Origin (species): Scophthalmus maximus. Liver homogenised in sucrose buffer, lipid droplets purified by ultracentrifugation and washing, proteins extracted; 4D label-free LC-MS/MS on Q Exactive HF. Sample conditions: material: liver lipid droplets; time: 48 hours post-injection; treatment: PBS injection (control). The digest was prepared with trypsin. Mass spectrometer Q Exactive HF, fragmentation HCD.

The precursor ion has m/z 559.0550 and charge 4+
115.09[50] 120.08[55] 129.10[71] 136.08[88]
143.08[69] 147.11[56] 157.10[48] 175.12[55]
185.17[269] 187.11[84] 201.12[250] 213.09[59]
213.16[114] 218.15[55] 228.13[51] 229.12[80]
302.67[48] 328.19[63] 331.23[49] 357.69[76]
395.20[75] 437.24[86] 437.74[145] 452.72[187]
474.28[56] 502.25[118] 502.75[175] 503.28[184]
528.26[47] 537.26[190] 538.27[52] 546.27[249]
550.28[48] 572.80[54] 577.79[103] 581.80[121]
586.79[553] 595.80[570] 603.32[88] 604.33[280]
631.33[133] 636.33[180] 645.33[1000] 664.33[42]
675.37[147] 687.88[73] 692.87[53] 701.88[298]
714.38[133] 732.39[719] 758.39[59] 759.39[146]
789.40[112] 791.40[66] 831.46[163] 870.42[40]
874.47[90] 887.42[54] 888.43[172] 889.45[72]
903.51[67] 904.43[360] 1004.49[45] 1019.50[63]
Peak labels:
* 147.11 = y1
* 218.15 = y2
* 331.23 = y3
* 503.28 = y5
* 604.33 = y6
* 302.67 = y6^2+
* 675.37 = y7
* 732.39 = y8
* 831.46 = y9
* 1004.49 = b9
* 502.75 = b9^2+
* 546.27 = b10^2+
* 595.80 = b11^2+
* 645.33 = b12^2+
* 701.88 = b13^2+
* 129.10 = y1-H2O
* 201.12 = y2-NH3
* 714.38 = y8-H2O
* 357.69 = y8-H2O^2+
* 887.42 = b8-H2O
* 537.26 = b10-H2O^2+
* 586.79 = b11-H2O^2+
* 636.33 = b12-H2O^2+
* 692.87 = b13-H2O^2+
* 157.10 = int. VG
* 185.17 = int. VI-CO
* 187.11 = int. VS
* 213.16 = int. VI
* 228.13 = int. VGA
* 229.12 = int. DL
Call: EEAQRPGHVSVVIVGATGDLAK (confidence 99%)
PTMs: none
Elemental formula: C96H161N29O32
Precursor mass error: +2.1 ppm
Intensity explained: 67%
Neutral mass: 2232.191 Da
Residues whose order the peaks leave open: E1-V9, G18-D19